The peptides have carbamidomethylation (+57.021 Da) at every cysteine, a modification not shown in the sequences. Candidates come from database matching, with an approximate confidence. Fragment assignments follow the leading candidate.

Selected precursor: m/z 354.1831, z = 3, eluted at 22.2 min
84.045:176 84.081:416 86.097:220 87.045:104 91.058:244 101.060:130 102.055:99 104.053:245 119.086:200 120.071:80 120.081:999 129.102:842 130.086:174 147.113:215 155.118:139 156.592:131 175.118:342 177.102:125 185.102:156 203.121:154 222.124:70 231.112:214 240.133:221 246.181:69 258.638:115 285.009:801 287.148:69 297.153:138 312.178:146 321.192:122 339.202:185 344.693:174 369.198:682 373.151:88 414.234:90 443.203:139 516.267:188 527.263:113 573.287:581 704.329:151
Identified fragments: 175.12 y1 +R, 312.18 y2 +H, 156.59 y2++, 369.20 y3 +G, 185.10 y3++, 516.27 y4 +F, 258.64 y4++, 573.29 y5 +G, 287.15 y5++, 704.33 y6 +M, 240.13 b2-H2O, 339.20 b3-H2O, 527.26 b5-H2O, 102.06 a1, 84.05 imm(E-H2O), 84.08 imm(K-NH3), 104.05 imm(M), 120.08 imm(F)
Peptide matches:
1) EKVMGFGHR	99%
Mass error: -0.9 ppm
Explained intensity: 53%
Backbone bonds with an ion: 6 of 8
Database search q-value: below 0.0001
Protein: Citrate synthase (BATR1942_12355, A0ABM5LZZ4)
Organism: Bacillus atrophaeus
Measured neutral mass: 1059.527 Da

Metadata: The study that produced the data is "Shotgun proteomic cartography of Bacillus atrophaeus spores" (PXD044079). Taxonomy: Bacillus atrophaeus ATCC 9372. The sample: strain: ATCC 9372; material: spores; extract: SDS-PAGE single band, trypsin digest. The digesting enzyme was trypsin. Instrument | Q Exactive HF.